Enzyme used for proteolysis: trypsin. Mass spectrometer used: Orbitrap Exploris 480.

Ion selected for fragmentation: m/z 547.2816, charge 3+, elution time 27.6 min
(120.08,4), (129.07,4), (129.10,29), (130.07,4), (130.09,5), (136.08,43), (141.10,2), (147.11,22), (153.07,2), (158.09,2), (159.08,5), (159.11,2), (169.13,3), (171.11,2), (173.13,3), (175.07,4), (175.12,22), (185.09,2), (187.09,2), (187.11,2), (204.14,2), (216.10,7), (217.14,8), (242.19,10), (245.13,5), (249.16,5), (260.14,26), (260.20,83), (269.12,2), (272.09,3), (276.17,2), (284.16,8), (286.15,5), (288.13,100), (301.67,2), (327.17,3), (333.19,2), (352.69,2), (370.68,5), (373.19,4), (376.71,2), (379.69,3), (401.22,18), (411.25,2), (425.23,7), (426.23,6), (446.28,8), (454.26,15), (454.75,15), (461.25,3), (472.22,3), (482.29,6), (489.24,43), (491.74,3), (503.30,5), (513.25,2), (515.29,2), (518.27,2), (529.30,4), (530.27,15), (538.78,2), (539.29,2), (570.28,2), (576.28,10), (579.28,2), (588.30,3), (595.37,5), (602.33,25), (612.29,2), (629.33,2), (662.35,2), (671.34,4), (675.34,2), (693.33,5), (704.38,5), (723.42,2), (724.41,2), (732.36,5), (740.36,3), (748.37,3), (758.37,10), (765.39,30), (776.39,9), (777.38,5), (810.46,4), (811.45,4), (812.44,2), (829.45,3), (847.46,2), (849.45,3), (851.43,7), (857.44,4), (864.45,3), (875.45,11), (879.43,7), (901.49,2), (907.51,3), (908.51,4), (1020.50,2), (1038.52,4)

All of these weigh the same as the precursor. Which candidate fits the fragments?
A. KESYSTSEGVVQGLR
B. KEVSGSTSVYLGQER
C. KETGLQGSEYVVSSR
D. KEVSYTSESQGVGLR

B
In terms of matched b and y ions, the counts are 1 for A, 11 for B, 2 for C and 1 for D.

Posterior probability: 0.99
Peak assignments:
mz,ion
136.08,imm(Y)
158.09,y1-NH3
175.12,y1
286.15,y2-H2O
301.67,y5++
379.69,b8-H2O++
426.23,b4-H2O
472.22,y4-NH3
489.24,y4
570.28,y10++
588.30,b6
602.33,y5
671.34,b7-H2O
748.37,y6-NH3
758.37,b8-H2O
765.39,y6
776.39,b8
847.46,a9
857.44,b9-H2O
864.45,y7
875.45,b9
1020.50,b10-H2O
1038.52,b10